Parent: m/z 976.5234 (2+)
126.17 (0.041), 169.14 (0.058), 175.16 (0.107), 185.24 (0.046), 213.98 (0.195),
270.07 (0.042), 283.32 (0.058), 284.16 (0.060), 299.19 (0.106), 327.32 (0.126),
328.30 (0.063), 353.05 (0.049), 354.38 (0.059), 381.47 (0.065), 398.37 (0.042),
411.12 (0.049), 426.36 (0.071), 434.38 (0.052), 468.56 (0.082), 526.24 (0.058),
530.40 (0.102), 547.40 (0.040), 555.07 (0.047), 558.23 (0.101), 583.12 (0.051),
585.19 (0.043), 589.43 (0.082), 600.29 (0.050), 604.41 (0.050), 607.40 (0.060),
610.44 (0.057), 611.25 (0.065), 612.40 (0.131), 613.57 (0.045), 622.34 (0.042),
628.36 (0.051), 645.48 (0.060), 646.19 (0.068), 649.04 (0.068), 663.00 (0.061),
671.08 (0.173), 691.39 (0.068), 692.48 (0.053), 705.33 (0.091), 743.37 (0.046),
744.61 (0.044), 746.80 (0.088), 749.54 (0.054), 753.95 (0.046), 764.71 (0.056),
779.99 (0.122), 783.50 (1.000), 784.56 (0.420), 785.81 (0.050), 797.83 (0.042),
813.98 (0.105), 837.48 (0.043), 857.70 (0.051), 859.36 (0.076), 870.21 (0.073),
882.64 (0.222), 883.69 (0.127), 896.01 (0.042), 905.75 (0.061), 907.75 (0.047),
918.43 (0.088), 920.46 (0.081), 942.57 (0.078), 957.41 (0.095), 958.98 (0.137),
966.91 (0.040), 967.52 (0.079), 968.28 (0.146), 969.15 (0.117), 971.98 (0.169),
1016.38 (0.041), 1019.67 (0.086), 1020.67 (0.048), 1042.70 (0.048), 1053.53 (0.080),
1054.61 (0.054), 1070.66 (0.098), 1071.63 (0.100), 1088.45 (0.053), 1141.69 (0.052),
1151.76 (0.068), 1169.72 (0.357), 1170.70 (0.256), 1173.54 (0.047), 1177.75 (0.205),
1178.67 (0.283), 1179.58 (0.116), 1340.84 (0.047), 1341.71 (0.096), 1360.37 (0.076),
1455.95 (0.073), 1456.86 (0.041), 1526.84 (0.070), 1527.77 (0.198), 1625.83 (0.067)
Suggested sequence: AAALVADYGTHVPGVQINR
Match confidence: 99%
Elemental formula: C86H138N26O26
Calculated monoisotopic mass: 1951.0276 Da
Precursor error: +2.4 ppm
Intensity explained: 44%
Cleavages seen: 11 of 18
Stretches of unproven order: G9-T10, P13-V15, Q16-N18
Fragment matches: 783.50 y7, 784.56 y7 M+1, 1169.72 b12, 1170.70 b12 M+1, 882.64 y8, 1177.75 y11, 671.08 y12^2+, 612.40 b7, 883.69 y8 M+1, 327.32 b4, 175.16 y1, 530.40 y4, 1070.66 b11, 1019.67 y9, 589.43 y11^2+, 1455.95 y13, 870.21 y16^2+, 426.36 b5, 1526.84 y14, 1151.76 b12-H2O, 1625.83 y15, 1141.69 a12, 1020.67 y9 M+1, 1340.84 y12, 613.57 b7 M+1, 398.37 a5, 1456.86 y13 M+1

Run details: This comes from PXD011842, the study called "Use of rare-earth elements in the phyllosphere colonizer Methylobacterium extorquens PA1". Source organism: Methylorubrum extorquens PA1. Experimental condition: strain: PA1; material: bacterial cells. Protein digestion was performed with trypsin. Precursors were fragmented using HCD; instrument: Orbitrap Fusion. Low-resolution MS/MS; allow 0.5 m/z on fragment masses.